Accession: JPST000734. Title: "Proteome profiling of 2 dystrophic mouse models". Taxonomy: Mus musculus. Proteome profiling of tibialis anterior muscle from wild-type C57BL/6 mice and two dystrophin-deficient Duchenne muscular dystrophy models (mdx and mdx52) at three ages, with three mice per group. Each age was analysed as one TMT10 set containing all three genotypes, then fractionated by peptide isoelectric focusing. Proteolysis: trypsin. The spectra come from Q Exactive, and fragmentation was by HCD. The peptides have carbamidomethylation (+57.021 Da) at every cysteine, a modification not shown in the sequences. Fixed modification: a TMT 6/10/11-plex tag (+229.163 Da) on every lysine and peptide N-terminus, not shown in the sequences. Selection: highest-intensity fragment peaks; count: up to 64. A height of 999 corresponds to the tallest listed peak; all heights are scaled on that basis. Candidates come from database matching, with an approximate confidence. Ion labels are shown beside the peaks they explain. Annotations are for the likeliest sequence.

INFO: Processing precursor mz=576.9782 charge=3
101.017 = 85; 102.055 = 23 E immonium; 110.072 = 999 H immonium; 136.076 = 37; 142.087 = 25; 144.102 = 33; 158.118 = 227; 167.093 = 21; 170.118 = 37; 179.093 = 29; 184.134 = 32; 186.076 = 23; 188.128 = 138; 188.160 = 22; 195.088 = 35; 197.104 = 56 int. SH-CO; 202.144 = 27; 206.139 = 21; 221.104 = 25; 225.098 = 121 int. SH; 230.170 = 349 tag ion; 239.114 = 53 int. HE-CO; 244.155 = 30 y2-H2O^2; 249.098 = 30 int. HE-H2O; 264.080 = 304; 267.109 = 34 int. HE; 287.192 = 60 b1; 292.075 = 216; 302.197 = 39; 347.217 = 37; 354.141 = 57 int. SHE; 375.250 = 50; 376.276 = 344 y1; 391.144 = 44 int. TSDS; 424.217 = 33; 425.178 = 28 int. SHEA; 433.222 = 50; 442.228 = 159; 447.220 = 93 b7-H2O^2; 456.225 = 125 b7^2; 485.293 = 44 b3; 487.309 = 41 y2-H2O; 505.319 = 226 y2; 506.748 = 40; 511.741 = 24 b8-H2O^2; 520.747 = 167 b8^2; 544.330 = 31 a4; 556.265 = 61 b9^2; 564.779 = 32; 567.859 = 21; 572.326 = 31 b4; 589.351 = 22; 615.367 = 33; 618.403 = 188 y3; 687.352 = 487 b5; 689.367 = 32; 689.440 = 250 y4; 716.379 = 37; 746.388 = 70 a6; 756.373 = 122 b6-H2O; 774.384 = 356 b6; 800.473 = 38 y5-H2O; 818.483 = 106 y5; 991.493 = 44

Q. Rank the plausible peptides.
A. GPTSDSHEALEK (prob. 99%)

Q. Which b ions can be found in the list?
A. b1, b3, b4, b5, b6, b7, b8 and b9.

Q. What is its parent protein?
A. TRIO and F-actin-binding protein (Triobp, Q99KW3), residues 1709 to 1720.

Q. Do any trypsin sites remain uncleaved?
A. None.